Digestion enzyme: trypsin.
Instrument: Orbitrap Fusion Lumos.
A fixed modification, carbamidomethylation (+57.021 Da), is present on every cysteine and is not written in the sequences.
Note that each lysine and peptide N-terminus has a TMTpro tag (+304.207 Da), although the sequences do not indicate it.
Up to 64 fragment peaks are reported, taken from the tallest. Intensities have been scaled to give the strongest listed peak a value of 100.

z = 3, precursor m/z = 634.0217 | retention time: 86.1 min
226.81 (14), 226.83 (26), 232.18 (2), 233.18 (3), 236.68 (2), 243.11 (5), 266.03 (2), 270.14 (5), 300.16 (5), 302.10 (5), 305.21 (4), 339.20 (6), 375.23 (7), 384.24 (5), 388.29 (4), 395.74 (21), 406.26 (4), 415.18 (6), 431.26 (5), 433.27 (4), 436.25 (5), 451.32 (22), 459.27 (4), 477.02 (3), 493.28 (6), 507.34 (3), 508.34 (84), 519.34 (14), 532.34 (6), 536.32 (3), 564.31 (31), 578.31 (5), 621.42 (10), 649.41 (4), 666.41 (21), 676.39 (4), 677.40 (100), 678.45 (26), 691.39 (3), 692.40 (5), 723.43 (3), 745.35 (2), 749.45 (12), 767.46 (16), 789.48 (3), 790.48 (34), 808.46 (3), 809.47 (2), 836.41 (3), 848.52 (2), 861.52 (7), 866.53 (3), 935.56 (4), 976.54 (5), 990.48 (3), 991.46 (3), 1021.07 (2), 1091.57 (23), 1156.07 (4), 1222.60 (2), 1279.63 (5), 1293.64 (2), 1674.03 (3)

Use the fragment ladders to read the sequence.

Neutral mass 1899.043 Da (precursor m/z 634.0217, 3+).

The y-ion series, read from the C-terminus, with a start of 19.018 (water plus a proton):
y1 451.32: +432.30 = K(+304.21)
y2 508.34: +57.02 = G
y3 621.42: +113.08 = L/I
Between the last y ion and the whole peptide (MH+): 1278.63 = an unassigned stretch

Series: b; read from: N-terminus; start: a proton (1.007):
b1 436.25: +435.24 = M with the terminal +304.21
b2 493.28: +57.03 = G
b3 564.31: +71.03 = A
b4 677.40: +113.09 = L/I
b5 790.48: +113.08 = L/I
b6 861.52: +71.04 = A
b7 976.54: +115.02 = D
b8 1091.57: +115.03 = D
b9 1222.60: +131.03 = M
b10 1279.63: +57.03 = G
Delta (MH+ - H2O - last b): 602.41 = an unassigned stretch

This spectrum was matched to MGALLADDMGLGK, which has a computed mass of 1899.045 Da. The mass differences alone cannot distinguish L from I.

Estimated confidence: 99%
Ions assigned: 677.40: b4, 508.34: y2, 790.48: b5, 564.31: b3, 1091.57: b8, 451.32: y1, 621.42: y3, 861.52: b6, 415.18: internal LADD, 493.28: b2, 1279.63: b10, 976.54: b7, 300.16: internal LAD, 302.10: internal ADD, 436.25: b1, 305.21: intact tag, 536.32: a3, 1222.60: b9